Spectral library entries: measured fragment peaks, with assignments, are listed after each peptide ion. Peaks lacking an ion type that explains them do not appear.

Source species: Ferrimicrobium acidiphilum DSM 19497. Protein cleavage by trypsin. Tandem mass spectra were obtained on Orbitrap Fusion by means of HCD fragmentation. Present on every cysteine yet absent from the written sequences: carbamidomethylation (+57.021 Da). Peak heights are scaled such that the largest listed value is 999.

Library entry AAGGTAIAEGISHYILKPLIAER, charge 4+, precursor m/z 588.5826
<pre>
157.133,52 internal-AI-CO;
173.092,33 internal-TA;
185.128,31 internal-AI;
287.135,133 y(2)-NH3;
340.161,52 b(5)-H2O;
349.713,95 y(6)^2+;
358.171,61 b(5);
411.198,33 b(6)-H2O;
488.284,36 y(4);
537.322,52 y(14)^3+;
580.332,42 y(15)^3+;
584.080,30 precursor-H2O^4+;
584.332,53 precursor-H2O^4+ isotope;
604.014,151 y(16)^3+;
608.377,39 y(10)^2+;
641.708,213 y(17)^3+;
665.387,122 y(18)^3+;
676.909,33 y(11)^2+;
698.420,358 y(6);
699.067,50 y(19)^3+;
718.077,37 y(20)^3+;
718.409,65 y(20)^3+ isotope;
720.423,143 y(12)^2+;
737.085,234 y(21)^3+;
760.762,53 y(22)^3+;
761.100,94 y(22)^3+ isotope;
805.476,409 y(14)^2+;
826.516,52 y(7);
860.995,39 y(15)-H2O^2+;
861.492,53 y(15)-NH3^2+;
869.997,401 y(15)^2+;
905.516,999 y(16)^2+;
939.599,74 y(8);
962.058,318 y(17)^2+;
997.579,82 y(18)^2+;
1052.686,59 y(9);
1215.745,50 y(10)
</pre>
P(correct): 0.99

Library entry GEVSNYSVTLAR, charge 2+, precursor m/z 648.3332
<pre>
136.075,29 Y immonium;
159.076,57 a(2);
175.118,40 y(1);
187.070,322 b(2);
187.107,42 internal-VS;
202.082,24 internal-SN;
246.155,83 y(2);
258.144,48 a(3);
286.138,114 b(3);
301.151,27 internal-VSN;
359.239,47 y(3);
373.172,65 b(4);
452.176,74 internal-SNYS;
460.288,227 y(4);
469.203,26 b(5)-H2O;
470.186,46 b(5)-NH3;
546.299,30 y(10)-H2O^2+;
546.783,29 y(10)-NH3^2+;
555.300,45 y(10)^2+;
559.356,165 y(5);
633.244,51 b(6)-NH3;
639.333,27 precursor-H2O^2+;
639.825,73 precursor-NH3^2+;
646.389,778 y(6);
650.282,73 b(6);
809.453,463 y(7);
906.465,43 y(8)-NH3;
923.496,419 y(8);
992.522,36 y(9)-H2O;
993.509,77 y(9)-NH3;
1010.529,999 y(9);
1092.561,24 y(10)-NH3;
1109.593,170 y(10)
</pre>
P(correct): 0.99